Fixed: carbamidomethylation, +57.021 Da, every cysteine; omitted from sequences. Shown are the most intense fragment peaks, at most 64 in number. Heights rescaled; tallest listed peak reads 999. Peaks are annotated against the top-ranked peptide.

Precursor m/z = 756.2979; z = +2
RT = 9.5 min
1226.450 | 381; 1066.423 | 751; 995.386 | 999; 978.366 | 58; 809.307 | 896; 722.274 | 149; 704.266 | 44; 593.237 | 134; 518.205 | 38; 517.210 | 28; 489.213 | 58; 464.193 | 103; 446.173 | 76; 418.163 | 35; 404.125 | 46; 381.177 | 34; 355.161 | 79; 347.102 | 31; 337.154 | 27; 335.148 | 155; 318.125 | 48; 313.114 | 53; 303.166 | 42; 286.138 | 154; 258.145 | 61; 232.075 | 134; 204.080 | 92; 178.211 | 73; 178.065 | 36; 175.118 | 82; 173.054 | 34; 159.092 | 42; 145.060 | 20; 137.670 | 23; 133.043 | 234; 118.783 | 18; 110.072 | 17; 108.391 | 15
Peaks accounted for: 175.118 -> y1, 335.148 -> y2, 464.193 -> y3, 593.237 -> y4, 722.274 -> y5, 809.307 -> y6, 995.386 -> y7, 1066.423 -> y8, 1226.450 -> y9, 173.054 -> b2, 286.138 -> b3, 446.173 -> b4, 517.210 -> b5, 318.125 -> y2-NH3, 704.266 -> y5-H2O, 978.366 -> y7-NH3, 145.060 -> a2, 258.145 -> a3, 489.213 -> a5, 204.080 -> internal CA-CO, 232.075 -> internal CA, 133.043 -> Imm-C(cam), 159.092 -> Imm-W
Candidate: DGLCAWSEEECR (prob. 99%)
PTMs: only the fixed ones
Calculated monoisotopic mass: 1510.5817 Da
Mass error: -0.3 ppm
Bond coverage: 10 of 11
Precursor neutral mass: 1510.581 Da

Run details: Enzyme: trypsin. Acquisition instrument: Orbitrap Fusion Lumos.